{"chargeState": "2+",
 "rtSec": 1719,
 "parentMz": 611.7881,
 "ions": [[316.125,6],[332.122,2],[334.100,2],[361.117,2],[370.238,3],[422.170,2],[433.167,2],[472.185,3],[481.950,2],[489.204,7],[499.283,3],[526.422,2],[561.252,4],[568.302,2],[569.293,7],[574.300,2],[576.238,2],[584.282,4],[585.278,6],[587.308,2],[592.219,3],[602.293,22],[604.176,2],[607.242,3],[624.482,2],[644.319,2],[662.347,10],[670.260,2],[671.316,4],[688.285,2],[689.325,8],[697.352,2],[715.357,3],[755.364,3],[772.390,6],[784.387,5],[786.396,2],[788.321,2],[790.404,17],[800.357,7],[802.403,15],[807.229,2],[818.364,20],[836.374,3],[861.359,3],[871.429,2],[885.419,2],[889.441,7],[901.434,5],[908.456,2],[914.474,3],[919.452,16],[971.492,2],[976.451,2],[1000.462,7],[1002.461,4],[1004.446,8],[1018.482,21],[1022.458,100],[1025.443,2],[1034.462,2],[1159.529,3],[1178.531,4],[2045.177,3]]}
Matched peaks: 1022.458 -> y8, 1018.482 -> b9, 790.404 -> y6, 919.452 -> y7, 802.403 -> b7, 662.347 -> y5, 1004.446 -> y8-H2O, 689.325 -> b6, 489.204 -> int. CEQK, 1000.462 -> b9-H2O, 889.441 -> b8, 772.390 -> y6-H2O, 316.125 -> y2-H2O, 901.434 -> y7-H2O, 671.316 -> b6-H2O, 370.238 -> int. QKI, 499.283 -> int. EQKI, 332.122 -> int. VCE, 433.167 -> b4, 871.429 -> b8-H2O, 361.117 -> int. CEQ
Interpretation: TVCEQKISEW - near certain
Molecular formula: C53H83N13O18S; Calculated mass: 1221.5700 Da; Error: -6.8 ppm; Explained intensity: 62%; Cleavages seen: 8 of 9; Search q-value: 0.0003; Protein match: NADPH oxidase 2 (CYBB, P04839); Position in protein: 242-251; Taxon: Homo sapiens; Neutral mass: 1221.562 Da

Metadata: Sample from Homo sapiens. Recorded for this sample: material: pleural effusion cells; clinical group: epithelioid malignant pleural mesothelioma; extract: HLA class I peptides (W6/32 immunoprecipitation). The peptides under study were measured in the absence of a protease digestion step. Spectrometer: Bruker Daltonics timsTOF series.